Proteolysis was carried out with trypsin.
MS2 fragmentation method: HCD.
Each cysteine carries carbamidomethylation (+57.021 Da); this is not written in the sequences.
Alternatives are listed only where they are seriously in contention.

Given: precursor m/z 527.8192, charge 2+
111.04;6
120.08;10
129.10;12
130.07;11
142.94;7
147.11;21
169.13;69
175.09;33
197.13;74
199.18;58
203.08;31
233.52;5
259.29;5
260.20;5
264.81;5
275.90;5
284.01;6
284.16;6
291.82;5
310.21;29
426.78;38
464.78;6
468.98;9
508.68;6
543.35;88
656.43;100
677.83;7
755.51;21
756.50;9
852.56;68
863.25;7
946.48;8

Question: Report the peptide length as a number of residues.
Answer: 10 residues in total.

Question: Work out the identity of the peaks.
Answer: 147.11 (y(1) +K); 260.20 (y(2) +L); 543.35 (y(5) +PSV); 656.43 (y(6) +L); 755.51 (y(7) +V); 852.56 (y(8) +P); 426.78 (y(8) 2+); 203.08 (b(2) +MA); 129.10 (y(1)-H2O); 175.09 (a(2)); 169.13 (int(PV-CO)); 197.13 (int(PV)); 284.16 (int(PSV)); 310.21 (int(PVL))

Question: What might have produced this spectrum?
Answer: MAPVLPSVLK [0.99]

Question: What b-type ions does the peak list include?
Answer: b2.

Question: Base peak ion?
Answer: m/z 656.43 represents y(6), namely the last 6 residues (LPSVLK), charge 1+.